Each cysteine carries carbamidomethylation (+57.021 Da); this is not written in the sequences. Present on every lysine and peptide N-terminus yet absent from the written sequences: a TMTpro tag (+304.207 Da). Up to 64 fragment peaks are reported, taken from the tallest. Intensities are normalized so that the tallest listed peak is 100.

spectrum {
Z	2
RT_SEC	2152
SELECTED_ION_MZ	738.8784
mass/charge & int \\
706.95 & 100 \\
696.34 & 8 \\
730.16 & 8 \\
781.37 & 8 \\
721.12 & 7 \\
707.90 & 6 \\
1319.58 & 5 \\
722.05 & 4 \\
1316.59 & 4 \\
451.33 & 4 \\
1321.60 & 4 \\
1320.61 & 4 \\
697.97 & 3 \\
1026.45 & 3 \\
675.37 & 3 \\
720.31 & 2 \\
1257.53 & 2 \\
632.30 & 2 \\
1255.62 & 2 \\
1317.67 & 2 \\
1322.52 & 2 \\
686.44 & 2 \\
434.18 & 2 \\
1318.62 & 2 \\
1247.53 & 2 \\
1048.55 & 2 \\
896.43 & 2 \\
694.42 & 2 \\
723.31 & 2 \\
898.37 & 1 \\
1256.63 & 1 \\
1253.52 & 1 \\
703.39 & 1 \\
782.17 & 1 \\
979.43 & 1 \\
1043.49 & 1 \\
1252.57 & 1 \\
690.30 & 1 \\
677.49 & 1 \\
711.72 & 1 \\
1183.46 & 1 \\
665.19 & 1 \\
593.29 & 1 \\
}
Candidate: EM[Oxidation]DSNEK, strong
PTMs: oxidation on M2; Molecular formula: C48[13C]14H103N11[15N]4O23S; Calculated monoisotopic mass: 1475.7423 Da; Precursor mass error: -0.0 ppm; Share of listed intensity explained: 11%; Backbone bonds with an ion: 4 of 6; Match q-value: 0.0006; Protein's organism: Homo sapiens; Stretches of unproven order: M2-D3, N5-E6
Peak assignments: 434.18 b1, 451.33 y1, 694.42 y3, 696.34 b3, 781.37 y4, 782.17 y4 isotope

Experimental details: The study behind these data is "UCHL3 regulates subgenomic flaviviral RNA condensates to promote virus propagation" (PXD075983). The sample material stems from Homo sapiens. The sample: strain: HEK293; material: streptavidin pulldown of cell lysate; extract: biotinylated proteins (BASU proximity labelling, streptavidin enrichment); mixed conditions: ZIKV sfRNA-BoxB or control RNA motif, Zika virus or mock infection. The enzyme used for digestion was trypsin. MS instrument: Q Exactive HF | fragmentation: CID. Expect fragment mass errors of up to 0.5 m/z.